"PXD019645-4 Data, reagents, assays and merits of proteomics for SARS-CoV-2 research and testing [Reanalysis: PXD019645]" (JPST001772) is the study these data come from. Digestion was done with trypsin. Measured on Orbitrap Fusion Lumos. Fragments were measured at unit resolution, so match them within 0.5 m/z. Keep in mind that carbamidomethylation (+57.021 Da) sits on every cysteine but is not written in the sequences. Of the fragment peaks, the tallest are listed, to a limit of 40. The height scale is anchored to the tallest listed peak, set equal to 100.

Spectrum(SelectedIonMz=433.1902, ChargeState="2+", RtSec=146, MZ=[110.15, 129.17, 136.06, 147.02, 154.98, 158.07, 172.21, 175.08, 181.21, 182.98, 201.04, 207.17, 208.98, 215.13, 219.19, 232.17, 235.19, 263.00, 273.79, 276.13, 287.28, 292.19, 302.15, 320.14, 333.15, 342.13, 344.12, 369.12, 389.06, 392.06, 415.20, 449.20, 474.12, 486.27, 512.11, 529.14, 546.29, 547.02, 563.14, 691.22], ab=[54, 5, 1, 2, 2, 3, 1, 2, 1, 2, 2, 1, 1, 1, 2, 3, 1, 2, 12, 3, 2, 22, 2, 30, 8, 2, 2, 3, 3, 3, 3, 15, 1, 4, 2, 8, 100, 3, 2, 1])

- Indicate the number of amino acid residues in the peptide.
  The peptide is 8 residues long.

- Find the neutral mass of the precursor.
  Take the m/z, subtract 1.00728, multiply what remains by 2, and you get 864.366 Da.

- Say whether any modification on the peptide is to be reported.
  Reportable modification: yes; cyclisation to pyroglutamate on the N-terminus.

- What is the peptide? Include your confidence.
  {"(pyro)-QAHPGCGR": 0.99}

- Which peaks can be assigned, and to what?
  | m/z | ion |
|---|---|
| 175.08 | y1 |
| 232.17 | y2 |
| 392.06 | y3 |
| 449.20 | y4 |
| 546.29 | y5 |
| 273.79 | y5++ |
| 342.13 | y6++ |
| 320.14 | b3 |
| 691.22 | b7 |
| 158.07 | y1-NH3 |
| 529.14 | y5-NH3 |
| 302.15 | b3-H2O |
| 292.19 | a3 |
| 110.15 | immonium H |

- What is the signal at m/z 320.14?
  The ion b3 gives the peak at m/z 320.14; it corresponds to the first 3 residues (QAH), charge 1+.

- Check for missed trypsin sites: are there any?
  None were missed.

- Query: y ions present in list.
  y1, y2, y3, y4, y5 and y6.

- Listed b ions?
  b3 and b7.